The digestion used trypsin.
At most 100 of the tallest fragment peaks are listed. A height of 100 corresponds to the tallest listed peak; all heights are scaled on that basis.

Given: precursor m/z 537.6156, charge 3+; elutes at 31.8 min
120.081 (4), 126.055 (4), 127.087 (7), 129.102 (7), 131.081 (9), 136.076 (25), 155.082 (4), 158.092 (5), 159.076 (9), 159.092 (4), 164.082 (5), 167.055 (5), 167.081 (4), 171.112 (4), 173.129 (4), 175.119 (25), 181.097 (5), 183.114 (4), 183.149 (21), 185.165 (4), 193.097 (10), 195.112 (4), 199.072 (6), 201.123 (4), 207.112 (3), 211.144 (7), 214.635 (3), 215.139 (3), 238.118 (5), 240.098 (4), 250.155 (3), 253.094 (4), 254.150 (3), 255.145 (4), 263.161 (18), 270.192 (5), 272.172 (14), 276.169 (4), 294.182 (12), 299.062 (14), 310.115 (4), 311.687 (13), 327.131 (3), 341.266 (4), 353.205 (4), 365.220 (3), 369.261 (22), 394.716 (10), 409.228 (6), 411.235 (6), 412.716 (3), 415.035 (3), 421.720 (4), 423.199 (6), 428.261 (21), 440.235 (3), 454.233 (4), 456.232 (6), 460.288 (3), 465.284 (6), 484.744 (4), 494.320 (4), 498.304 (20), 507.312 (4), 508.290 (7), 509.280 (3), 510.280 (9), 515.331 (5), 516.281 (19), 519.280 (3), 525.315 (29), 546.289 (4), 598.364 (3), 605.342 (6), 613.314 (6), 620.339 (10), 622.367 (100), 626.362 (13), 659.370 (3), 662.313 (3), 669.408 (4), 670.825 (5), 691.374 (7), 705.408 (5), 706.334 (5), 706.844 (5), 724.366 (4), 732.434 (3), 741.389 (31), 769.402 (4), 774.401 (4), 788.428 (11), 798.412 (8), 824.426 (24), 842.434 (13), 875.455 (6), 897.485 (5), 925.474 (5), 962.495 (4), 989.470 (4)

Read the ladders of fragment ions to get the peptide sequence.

Precursor: m/z 537.6156; charge: 3+; neutral mass: 1609.825 Da.

y ladder from the C-terminus, baseline water + proton = 19.018:
y1 175.119: +156.101 = R
y ion 428.261: +253.142 = a mass that would fit P + R
y ion 525.315: +97.054 = P
y ion 622.367: +97.052 = P
y ion 769.402: +147.035 = M(+15.99)
From the last y ion to the intact peptide (MH+): 841.43 = residues not identified by this step

The b ladder begins at 1.007 (a proton) and is read from the N-terminus:
b2 270.192: +269.185 = a mass that would fit L/I + R
b3 369.261: +99.069 = V
b4 498.304: +129.043 = E
b5 626.362: +128.058 = Q
b6 741.389: +115.027 = D
b7 842.434: +101.045 = T
b8 989.470: +147.036 = M(+15.99)

Together the steps give [269.185 Da]VEQDTM(+15.99)PP[253.142 Da]R, with each open stretch written as its mass.

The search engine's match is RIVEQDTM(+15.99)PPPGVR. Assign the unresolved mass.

269.185: RI, 269.185 by calculation
253.142: PGV, 253.143 by calculation
Calculated mass 1609.825 Da; observed 1609.825 Da.

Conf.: near certain, 99%
Ions assigned: 127.087 [b2-NH3²⁺], 155.082 [internal-PG], 158.092 [y1-NH3], 175.119 [y1], 195.112 [internal-PP], 214.635 [y4²⁺], 254.150 [internal-PGV], 263.161 [y5²⁺], 270.192 [b2], 311.687 [y6²⁺], 341.266 [a3], 369.261 [b3], 411.235 [y4-NH3], 412.716 [b7-H2O²⁺], 421.720 [b7²⁺], 428.261 [y4], 498.304 [b4], 508.290 [y5-NH3], 516.281 [prec-CH4SO³⁺], 525.315 [y5], 598.364 [a5], 605.342 [y6-NH3], 622.367 [y6], 626.362 [b5], 705.408 [y7-CH4SO], 724.366 [b6-NH3], 741.389 [b6], 769.402 [y7], 824.426 [b7-H2O], 842.434 [b7], 925.474 [b8-CH4SO], 989.470 [b8]